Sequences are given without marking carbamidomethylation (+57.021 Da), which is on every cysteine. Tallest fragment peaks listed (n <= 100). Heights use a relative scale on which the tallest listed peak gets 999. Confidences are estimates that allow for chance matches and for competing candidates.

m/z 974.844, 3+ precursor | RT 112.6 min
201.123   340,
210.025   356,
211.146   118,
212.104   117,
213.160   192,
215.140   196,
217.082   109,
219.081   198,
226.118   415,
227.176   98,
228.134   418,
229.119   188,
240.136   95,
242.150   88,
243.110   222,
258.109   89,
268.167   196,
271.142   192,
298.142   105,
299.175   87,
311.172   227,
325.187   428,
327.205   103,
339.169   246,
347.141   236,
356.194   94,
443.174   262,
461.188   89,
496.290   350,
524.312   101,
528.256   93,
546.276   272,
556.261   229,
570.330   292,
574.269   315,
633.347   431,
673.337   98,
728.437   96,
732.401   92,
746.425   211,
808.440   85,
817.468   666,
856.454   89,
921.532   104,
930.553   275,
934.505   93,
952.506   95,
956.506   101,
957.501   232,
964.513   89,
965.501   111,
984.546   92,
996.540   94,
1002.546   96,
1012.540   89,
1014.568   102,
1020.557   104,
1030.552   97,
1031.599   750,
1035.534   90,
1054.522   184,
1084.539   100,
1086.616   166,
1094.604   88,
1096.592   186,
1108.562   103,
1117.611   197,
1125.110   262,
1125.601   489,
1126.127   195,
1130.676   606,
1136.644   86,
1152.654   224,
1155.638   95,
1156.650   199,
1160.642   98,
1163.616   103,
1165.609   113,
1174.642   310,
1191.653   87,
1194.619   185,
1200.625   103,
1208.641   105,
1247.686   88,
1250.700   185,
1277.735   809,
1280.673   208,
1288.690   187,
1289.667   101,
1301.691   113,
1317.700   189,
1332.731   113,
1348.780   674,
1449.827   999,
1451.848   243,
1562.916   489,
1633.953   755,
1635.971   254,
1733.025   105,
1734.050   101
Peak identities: 201.123 (internal TV), 213.160 (internal LV), 215.140 (internal LT), 219.081 (b2), 228.134 (internal GGL), 242.150 (internal GLA), 243.110 (internal QGG), 271.142 (internal VGN), 327.205 (internal GGLV), 347.141 (b3), 356.194 (internal QGGL), 443.174 (b5-H2O), 461.188 (b5), 496.290 (y5), 546.276 (a6), 556.261 (b6-H2O), 574.269 (b6), 633.347 (y6), 673.337 (b7), 746.425 (y7), 817.468 (y8), 930.553 (y9), 1030.552 (y20-H2O^2), 1031.599 (y10), 1096.592 (y21^2), 1125.110 (y22^2), 1130.676 (y11), 1174.642 (y23^2), 1250.700 (y25-H2O^2), 1277.735 (y12), 1348.780 (y13), 1449.827 (y14), 1562.916 (y15), 1633.953 (y16), 1733.025 (y17)
Assignment: SMQGGLVGNDETVALTAFVTIALHHGLAV isolated at M+1
Certainty: highly likely
Monoisotopic mass: 2920.5117 Da
Bonds covered: 19 of 28
Observed mass: 2921.510 Da (M+1 peak)
Order taken from the database: S1-M2, N9-T12, H25-V29

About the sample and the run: The origin of the sample is Homo sapiens. Conditions of this sample: material: lung tissue; clinical group: lung adenocarcinoma tumor; method: nanoLC-MS/MS, Q Exactive Plus, data-dependent, label-free. Frag. method: HCD.